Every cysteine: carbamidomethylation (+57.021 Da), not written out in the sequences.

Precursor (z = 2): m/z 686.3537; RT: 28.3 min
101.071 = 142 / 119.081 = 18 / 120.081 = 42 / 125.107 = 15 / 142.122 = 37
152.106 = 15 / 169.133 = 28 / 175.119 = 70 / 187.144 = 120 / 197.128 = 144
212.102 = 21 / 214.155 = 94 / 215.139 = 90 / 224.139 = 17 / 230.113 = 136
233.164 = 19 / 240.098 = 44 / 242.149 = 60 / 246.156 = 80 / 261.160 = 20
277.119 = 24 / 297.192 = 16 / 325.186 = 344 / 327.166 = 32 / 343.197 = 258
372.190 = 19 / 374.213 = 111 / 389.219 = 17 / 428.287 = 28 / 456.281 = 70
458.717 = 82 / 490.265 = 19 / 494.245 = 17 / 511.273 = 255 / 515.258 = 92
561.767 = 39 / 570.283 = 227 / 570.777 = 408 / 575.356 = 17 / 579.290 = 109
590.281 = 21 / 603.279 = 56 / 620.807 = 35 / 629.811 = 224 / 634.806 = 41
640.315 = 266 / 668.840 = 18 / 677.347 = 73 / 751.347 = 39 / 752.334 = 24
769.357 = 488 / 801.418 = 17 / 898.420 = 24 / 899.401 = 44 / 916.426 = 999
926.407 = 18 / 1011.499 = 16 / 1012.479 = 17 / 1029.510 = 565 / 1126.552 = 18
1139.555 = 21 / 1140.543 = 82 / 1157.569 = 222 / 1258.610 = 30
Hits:
* LTQLFEEHQAR	confident
Calculated monoisotopic mass: 1370.6943 Da | Matched intensity: 93% | Bond coverage: 10 of 10 | Observed mass: 1370.693 Da
What each peak is: {"y1 +R": 175.119, "y2 +A": 246.156, "y3 +Q": 374.213, "y4 +H": 511.273, "y5 +E": 640.315, "y6 +E": 769.357, "y7 +F": 916.426, "y7²⁺": 458.717, "y8 +L": 1029.510, "y8²⁺": 515.258, "y9 +Q": 1157.569, "y9²⁺": 579.290, "y10 +T": 1258.610, "y10²⁺": 629.811, "b2 +LT": 215.139, "b3 +Q": 343.197, "b4 +L": 456.281, "b9": 1126.552, "y4-NH3": 494.245, "y6-H2O": 751.347, "y6-NH3": 752.334, "y7-H2O": 898.420, "y7-NH3": 899.401, "y8-H2O": 1011.499, "y8-NH3": 1012.479, "y9-H2O": 1139.555, "y9-NH3": 1140.543, "y9-H2O²⁺": 570.283, "y9-NH3²⁺": 570.777, "y10-H2O²⁺": 620.807, "b2-H2O": 197.128, "b3-H2O": 325.186, "a2": 187.144, "a4": 428.287, "p-H2O²⁺": 677.347, "TQ-H2O internal": 212.102, "QL-CO internal": 214.155, "TQ internal": 230.113, "LF-CO internal": 233.164, "QL internal": 242.149, "LF internal": 261.160, "FE internal": 277.119, "QLF internal": 389.219, "TQLF internal": 490.265, "immonium Q": 101.071, "immonium F": 120.081}

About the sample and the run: The sample: run type: standard. Peptides were fragmented with HCD. The sample consists of synthetic peptides.